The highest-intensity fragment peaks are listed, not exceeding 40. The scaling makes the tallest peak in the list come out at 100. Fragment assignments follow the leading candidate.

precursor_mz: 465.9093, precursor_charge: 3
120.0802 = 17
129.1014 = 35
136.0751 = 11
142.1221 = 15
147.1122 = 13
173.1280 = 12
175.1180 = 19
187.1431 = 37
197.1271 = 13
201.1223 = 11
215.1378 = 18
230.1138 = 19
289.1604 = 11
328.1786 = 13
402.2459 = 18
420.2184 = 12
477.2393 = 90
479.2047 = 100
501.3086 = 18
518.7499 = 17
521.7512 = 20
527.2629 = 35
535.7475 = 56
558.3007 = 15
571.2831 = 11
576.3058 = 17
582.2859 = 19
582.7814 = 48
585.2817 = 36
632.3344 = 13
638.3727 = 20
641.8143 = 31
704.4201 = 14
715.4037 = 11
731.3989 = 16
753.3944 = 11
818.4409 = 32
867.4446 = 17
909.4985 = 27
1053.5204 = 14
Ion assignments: 175.12 y1, 187.14 a2, 197.13 b2-H2O, 215.14 b2, 289.16 y2, 402.25 y3, 501.31 y4, 518.75 y8-NH3++, 527.26 y8++, 582.29 y9-H2O++, 582.78 y9-NH3++, 638.37 y5, 641.81 y10++, 753.39 y6, 867.44 y7, 1053.52 y8
Sequence: LTQWNDHVINR (prob. 0.99)
Modifications: none
Molecular formula: C61H94N20O18
Error: +0.4 ppm
Intensity explained: 36%
Source protein: Mortality factor related protein 1 (mrg-1, A7DTF0)
Protein's organism: Caenorhabditis elegans
Measured neutral mass: 1394.706 Da
Residues whose order the peaks leave open: none

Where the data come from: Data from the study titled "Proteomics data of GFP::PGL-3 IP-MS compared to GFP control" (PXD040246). Species sampled: Caenorhabditis elegans. Proteolytic enzyme: trypsin. Instrument: Orbitrap Exploris 480, HCD.